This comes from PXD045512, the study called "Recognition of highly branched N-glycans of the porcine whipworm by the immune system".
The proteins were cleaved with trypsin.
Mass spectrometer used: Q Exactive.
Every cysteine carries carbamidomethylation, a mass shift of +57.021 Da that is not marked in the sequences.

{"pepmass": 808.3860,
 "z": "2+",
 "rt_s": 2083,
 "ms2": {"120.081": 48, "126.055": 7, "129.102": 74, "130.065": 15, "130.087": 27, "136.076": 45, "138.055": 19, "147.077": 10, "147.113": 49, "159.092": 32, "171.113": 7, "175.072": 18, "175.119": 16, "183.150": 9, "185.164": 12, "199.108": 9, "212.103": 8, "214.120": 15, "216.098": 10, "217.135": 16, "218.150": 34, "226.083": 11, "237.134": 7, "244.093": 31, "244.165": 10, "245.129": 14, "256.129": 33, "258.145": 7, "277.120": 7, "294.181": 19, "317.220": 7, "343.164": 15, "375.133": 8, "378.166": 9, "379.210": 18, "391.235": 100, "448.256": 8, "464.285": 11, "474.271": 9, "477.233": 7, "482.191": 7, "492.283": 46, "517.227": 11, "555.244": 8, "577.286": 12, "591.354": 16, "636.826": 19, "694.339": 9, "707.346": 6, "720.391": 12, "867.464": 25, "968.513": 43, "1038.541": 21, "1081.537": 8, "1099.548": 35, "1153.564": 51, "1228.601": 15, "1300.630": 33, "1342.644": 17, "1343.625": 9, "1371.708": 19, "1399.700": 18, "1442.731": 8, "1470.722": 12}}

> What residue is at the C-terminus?
K, lysine.

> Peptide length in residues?
It contains 14 residues.

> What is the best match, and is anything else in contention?
SSVNEMTFEVTPFK, probability 99%

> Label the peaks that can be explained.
[(120.081, "F immonium"), (129.102, "y1-H2O"), (130.087, "y1-NH3"), (147.077, "a2"), (147.113, "y1"), (171.113, "internal-TP-CO"), (175.072, "b2"), (199.108, "internal-TP"), (214.120, "internal-VN"), (216.098, "internal-NE-CO"), (217.135, "internal-PF-CO"), (226.083, "internal-NE-H2O"), (244.093, "internal-NE"), (245.129, "internal-PF"), (256.129, "b3-H2O"), (277.120, "internal-FE"), (294.181, "y2"), (343.164, "internal-VNE"), (375.133, "internal-NEM"), (378.166, "internal-TFE"), (391.235, "y3"), (474.271, "y4-H2O"), (477.233, "internal-TFEV"), (492.283, "y4"), (517.227, "b5"), (591.354, "y5"), (720.391, "y6"), (867.464, "y7"), (968.513, "y8"), (1081.537, "y9-H2O"), (1099.548, "y9"), (1228.601, "y10"), (1342.644, "y11")]

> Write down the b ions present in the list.
b2 and b5.